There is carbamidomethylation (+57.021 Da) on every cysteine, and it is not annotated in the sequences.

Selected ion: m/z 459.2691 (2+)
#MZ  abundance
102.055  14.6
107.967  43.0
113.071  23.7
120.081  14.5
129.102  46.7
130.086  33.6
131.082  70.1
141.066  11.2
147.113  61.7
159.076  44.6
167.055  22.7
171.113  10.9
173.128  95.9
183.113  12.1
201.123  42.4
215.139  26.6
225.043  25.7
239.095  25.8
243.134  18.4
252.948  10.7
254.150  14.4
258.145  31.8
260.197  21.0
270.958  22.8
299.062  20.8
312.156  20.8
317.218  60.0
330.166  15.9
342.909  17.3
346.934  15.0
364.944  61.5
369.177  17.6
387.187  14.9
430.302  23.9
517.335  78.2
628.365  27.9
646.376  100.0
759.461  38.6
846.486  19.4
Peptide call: ASLESLGLK
Assignment confidence: 0.99
PTMs: none; Molecular formula: C40H72N10O14; Precursor error: +0.8 ppm; Matched intensity: 75%; Bonds covered: 8 of 8; Neutral mass: 916.524 Da; Order not shown by the fragments: none
Labelled peaks: 102.055 -> imm. E, 129.102 -> y1-H2O, 130.086 -> y1-NH3, 131.082 -> a2, 141.066 -> b2-H2O, 147.113 -> y1, 159.076 -> b2, 171.113 -> int LG, 173.128 -> int SL-CO, 183.113 -> int SL-H2O, 201.123 -> int SL, 215.139 -> int LE-CO, 243.134 -> int LE, 254.150 -> b3-H2O, 258.145 -> int SLG, 260.197 -> y2, 312.156 -> int SLE-H2O, 317.218 -> y3, 330.166 -> int SLE, 387.187 -> int ESLG, 430.302 -> y4, 517.335 -> y5, 628.365 -> y6-H2O, 646.376 -> y6, 759.461 -> y7, 846.486 -> y8

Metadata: Biological source: Rattus norvegicus. Sample details: method: nanoLC-MS/MS, data-dependent acquisition, label-free. Protease used: trypsin.